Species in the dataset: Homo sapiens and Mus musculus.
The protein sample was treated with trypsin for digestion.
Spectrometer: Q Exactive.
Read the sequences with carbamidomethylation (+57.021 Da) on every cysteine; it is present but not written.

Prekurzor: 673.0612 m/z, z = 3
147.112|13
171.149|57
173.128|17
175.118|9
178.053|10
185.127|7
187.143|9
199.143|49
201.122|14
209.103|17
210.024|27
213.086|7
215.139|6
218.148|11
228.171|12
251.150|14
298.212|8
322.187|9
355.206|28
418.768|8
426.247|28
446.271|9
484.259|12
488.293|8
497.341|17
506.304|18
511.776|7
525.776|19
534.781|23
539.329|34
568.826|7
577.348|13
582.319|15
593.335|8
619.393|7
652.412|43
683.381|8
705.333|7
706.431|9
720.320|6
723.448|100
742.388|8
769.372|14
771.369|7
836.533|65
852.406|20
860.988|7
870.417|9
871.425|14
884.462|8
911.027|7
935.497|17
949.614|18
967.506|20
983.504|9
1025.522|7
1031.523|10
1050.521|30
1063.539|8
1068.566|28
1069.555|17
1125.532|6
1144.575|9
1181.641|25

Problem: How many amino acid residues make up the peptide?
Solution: 19 residues in total.

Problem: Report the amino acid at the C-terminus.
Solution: The residue is lysine (K).

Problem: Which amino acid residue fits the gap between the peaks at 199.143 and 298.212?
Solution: The step is 99.069; valine (V) has residue mass 99.068 and matches it.

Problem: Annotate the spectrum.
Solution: y1 147.112; a2 171.149; int IA 185.127; int TL-CO 187.143; b2 199.143; y2-NH3 201.122; int AH 209.103; int PD 213.086; int TL 215.139; y2 218.148; int VK 228.171; b3 298.212; int LAH 322.187; y3 355.206; y8++ 418.768; y4 426.247; b9++ 484.259; b5 497.341; b10-H2O++ 525.776; b10++ 534.781; y5 539.329; b11-H2O++ 582.319; y6 652.412; b13++ 683.381; y7-NH3 706.431; y7 723.448; y8 836.533; y9 949.614; b9 967.506; b10 1068.566; b11 1181.641

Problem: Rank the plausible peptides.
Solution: VVVKAPDEETLIALLAHAK [0.99]

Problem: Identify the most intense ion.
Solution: Ion: y7. m/z: 723.448. Corresponds to the last 7 residues (ALLAHAK), charge 1+.